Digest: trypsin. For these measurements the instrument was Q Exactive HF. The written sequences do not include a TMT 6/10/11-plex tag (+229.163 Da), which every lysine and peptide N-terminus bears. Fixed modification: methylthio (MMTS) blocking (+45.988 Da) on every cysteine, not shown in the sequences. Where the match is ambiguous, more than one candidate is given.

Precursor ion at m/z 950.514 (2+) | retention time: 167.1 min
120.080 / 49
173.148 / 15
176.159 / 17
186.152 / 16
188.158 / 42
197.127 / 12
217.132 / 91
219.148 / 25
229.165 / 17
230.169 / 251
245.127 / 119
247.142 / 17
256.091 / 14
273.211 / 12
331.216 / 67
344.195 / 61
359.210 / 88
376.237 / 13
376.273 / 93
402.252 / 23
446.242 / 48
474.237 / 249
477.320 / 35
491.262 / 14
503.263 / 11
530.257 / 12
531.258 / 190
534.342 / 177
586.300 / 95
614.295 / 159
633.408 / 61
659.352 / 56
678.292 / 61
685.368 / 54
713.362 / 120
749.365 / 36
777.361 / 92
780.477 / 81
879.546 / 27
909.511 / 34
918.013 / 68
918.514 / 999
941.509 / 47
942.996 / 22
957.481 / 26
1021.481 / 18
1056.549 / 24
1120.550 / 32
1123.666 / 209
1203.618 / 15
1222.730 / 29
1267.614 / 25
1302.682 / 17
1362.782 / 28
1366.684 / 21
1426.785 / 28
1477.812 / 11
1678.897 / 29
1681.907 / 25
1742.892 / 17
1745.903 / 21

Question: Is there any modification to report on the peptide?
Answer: Yes, it has oxidation on M4.

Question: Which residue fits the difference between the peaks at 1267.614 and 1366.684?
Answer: Gap 99.070: valine (V), residue mass 99.068.

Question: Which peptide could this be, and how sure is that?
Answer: EDGM(+15.99)VPFVFVGTK (0.99)

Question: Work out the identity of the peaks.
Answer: immonium F (120.080); tag ion (230.169); a1 (331.216); internal VPF (344.195); b1 (359.210); y1 (376.273); a2 (446.242); b2 (474.237); y2 (477.320); internal PFVF (491.262); a3 (503.263); b3 (531.258); y3 (534.342); b4-CH4SO (614.295); y4 (633.408); b4 (678.292); b5-CH4SO (713.362); a5 (749.365); b5 (777.361); y5 (780.477); y6 (879.546); prec-CH4SO^2+ (918.514); prec-H2O^2+ (941.509); b7-CH4SO (957.481); b7 (1021.481); b8-CH4SO (1056.549); b8 (1120.550); y8 (1123.666); b9-CH4SO (1203.618); y9 (1222.730); b9 (1267.614); b10-CH4SO (1302.682); y11-CH4SO (1362.782); b10 (1366.684); y11 (1426.785); y12-CH4SO (1477.812)

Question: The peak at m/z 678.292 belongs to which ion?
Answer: The signal at m/z 678.292 corresponds to b4, namely the first 4 residues (EDGM), charge 1+.

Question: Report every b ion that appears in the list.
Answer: b1, b2, b3, b4, b5, b7, b8, b9 and b10.

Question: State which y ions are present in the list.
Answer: y1, y2, y3, y4, y5, y6, y8, y9 and y11.